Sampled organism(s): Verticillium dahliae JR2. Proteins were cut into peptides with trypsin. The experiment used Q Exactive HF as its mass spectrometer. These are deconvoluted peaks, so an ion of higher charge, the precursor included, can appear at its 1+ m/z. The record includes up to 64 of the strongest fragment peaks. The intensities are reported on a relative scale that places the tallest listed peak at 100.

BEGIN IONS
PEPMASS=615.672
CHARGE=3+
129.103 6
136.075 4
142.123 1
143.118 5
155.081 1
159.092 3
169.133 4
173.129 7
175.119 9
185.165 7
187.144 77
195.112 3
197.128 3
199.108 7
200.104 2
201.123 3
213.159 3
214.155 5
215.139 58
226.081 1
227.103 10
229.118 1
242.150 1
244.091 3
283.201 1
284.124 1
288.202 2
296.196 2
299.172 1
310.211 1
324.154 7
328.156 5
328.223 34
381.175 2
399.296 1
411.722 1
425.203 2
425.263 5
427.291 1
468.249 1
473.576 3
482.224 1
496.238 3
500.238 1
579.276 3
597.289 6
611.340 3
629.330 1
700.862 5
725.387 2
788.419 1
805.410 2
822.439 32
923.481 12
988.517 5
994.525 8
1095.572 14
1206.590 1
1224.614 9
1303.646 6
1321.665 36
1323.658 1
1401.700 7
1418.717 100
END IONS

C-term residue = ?
Arginine, R.

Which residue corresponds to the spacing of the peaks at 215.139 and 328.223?
A residue mass of 113.084, that of leucine or isoleucine (L/I), matches the observed gap of 113.084.

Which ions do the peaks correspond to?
[(175.12, "y1"), (288.20, "y2"), (425.26, "y3"), (611.34, "y4"), (725.39, "y5"), (822.44, "y6"), (411.72, "y6²⁺"), (923.48, "y7"), (994.53, "y8"), (1095.57, "y9"), (1224.61, "y10"), (1321.67, "y11"), (1418.72, "y12"), (215.14, "b2"), (328.22, "b3"), (427.29, "b4"), (805.41, "y6-NH3"), (1206.59, "y10-H2O"), (1303.65, "y11-H2O"), (1401.70, "y12-NH3"), (700.86, "y12-H2O²⁺"), (197.13, "b2-H2O"), (310.21, "b3-H2O"), (187.14, "a2"), (399.30, "a4"), (185.17, "int LV-CO"), (195.11, "int PP"), (199.11, "int TP"), (213.16, "int LV"), (227.10, "int PE"), (324.15, "int PPE"), (425.20, "int PPET"), (496.24, "int PPETA"), (500.24, "int PETAT"), (597.29, "int PPETAT"), (159.09, "imm(W)")]

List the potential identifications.
TILVPPETATPNWHLR
Conf.: very strong, 99%